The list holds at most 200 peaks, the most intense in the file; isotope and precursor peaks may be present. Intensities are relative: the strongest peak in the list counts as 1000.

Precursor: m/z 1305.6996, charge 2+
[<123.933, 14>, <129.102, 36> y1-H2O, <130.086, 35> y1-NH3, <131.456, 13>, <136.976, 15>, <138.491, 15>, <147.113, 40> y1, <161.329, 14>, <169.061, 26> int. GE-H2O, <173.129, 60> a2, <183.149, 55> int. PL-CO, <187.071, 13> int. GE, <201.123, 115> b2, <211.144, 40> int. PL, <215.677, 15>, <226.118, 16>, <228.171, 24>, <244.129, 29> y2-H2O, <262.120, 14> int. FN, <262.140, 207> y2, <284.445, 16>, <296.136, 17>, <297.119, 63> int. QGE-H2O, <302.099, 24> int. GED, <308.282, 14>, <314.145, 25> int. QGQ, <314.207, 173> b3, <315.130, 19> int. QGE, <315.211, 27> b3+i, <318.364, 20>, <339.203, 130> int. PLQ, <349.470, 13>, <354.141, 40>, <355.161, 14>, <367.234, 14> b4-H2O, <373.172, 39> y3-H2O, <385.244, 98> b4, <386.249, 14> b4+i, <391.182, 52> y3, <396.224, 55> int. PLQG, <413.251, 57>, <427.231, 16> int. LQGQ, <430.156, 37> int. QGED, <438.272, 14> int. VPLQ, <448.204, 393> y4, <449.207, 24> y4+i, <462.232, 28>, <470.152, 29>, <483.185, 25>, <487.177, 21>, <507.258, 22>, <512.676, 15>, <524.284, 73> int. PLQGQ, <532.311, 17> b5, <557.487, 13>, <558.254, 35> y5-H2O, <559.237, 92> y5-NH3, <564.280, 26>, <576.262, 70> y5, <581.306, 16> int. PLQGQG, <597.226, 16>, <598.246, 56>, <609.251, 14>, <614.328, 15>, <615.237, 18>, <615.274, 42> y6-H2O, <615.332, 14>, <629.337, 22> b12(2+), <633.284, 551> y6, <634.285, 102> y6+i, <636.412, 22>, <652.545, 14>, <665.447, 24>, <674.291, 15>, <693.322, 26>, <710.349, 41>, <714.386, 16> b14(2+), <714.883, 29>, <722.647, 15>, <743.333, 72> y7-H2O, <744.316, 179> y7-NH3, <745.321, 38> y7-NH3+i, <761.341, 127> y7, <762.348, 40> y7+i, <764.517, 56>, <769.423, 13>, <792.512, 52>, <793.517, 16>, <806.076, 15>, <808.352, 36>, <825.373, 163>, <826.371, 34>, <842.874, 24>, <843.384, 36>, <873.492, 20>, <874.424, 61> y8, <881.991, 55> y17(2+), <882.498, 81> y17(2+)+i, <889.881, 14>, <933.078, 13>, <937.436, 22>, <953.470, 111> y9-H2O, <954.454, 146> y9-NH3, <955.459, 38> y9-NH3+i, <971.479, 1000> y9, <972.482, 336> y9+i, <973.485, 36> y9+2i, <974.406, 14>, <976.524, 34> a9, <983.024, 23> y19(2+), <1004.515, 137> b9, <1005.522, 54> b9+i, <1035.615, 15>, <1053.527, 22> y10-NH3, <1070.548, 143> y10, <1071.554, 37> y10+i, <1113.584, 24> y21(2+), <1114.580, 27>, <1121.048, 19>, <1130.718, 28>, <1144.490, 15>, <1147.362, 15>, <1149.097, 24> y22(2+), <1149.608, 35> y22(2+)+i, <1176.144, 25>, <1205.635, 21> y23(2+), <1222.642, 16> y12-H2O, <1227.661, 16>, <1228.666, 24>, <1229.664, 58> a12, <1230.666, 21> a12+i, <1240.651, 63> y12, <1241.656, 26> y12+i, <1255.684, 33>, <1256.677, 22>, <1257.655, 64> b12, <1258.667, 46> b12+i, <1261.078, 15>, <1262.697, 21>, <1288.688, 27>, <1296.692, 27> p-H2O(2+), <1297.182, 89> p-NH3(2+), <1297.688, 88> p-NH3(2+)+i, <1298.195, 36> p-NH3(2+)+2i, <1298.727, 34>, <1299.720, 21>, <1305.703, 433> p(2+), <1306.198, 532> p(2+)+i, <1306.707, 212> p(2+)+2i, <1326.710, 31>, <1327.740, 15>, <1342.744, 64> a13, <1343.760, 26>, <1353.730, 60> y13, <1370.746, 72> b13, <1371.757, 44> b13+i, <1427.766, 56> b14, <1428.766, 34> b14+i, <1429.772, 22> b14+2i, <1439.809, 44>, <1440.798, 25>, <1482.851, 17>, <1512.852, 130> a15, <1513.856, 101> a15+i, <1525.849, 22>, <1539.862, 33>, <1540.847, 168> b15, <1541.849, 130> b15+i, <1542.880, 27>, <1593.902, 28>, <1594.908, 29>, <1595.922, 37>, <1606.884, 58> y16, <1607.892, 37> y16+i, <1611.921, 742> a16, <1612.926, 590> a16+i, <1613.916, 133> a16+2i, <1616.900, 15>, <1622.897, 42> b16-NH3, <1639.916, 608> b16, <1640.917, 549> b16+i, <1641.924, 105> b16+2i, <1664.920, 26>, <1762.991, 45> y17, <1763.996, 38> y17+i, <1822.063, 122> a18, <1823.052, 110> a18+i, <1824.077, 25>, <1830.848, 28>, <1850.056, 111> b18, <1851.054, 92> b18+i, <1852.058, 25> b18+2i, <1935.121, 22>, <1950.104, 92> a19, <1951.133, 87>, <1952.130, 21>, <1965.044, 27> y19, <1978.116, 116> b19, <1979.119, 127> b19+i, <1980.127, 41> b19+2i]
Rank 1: SLIAFNSDRPGVLGIVPLQGQGEDK
Confidence: almost certain, 99%
Chemical formula: C115H188N32O37; Monoisotopic mass: 2609.3813 Da; Error: +1.3 ppm; Explained intensity: 84%; Bonds covered: 20 of 24

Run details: Material from Homo sapiens was analysed. Sample conditions: clinical group: histologically normal; time: adult; material: CD4+ T cells; extract: basic reversed-phase peptide fractionation; method: basic reversed-phase fractionation, LTQ Orbitrap Elite; fraction: 02. The experiment used HCD for fragmentation.